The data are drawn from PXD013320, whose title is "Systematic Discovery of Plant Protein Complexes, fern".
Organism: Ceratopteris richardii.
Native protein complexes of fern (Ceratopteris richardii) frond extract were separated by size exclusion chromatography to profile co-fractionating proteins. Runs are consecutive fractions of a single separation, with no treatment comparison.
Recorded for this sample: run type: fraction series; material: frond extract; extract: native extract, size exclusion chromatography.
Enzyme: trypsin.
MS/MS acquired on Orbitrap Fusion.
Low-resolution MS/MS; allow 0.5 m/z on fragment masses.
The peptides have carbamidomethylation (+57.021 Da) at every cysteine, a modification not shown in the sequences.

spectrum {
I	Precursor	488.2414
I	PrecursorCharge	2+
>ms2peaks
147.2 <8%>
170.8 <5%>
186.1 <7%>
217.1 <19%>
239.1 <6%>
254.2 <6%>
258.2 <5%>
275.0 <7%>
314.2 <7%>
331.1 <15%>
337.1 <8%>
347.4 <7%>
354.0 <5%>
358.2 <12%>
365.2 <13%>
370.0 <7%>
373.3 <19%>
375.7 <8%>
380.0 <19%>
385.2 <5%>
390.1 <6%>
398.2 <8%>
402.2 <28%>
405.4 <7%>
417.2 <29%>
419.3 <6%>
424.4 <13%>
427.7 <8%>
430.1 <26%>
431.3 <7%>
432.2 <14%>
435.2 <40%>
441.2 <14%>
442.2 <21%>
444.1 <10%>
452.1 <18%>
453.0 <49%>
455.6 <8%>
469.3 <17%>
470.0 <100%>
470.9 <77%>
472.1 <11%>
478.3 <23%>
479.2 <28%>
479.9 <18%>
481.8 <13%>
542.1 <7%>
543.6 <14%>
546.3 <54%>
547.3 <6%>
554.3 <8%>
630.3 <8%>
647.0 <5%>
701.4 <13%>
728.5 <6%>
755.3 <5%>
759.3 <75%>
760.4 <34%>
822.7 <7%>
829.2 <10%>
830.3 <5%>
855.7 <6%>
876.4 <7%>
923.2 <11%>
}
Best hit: SENVEAAQK
Certainty: firm
Modified residues: none | Monoisotopic mass: 974.4669 Da | Explained intensity: 33% | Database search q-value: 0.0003 | Protein match: Fructose-bisphosphate aldolase (KP509_28G014000, A0A8T2R9S8) | Organism: Ceratopteris richardii | Neutral mass: 974.468 Da
Assignments: y1 (147.2); y2 (275.0); y4 (417.2); y5 (546.3); y7 (759.3); b2 (217.1); b3 (331.1); b4 (430.1); b6 (630.3); b7 (701.4); b8 (829.2); y2-NH3 (258.2); b3-NH3 (314.2); b5-NH3 (542.1); p-H2O 2+ (479.2); y5 isotope (547.3); y7 isotope (760.4); b8 isotope (830.3)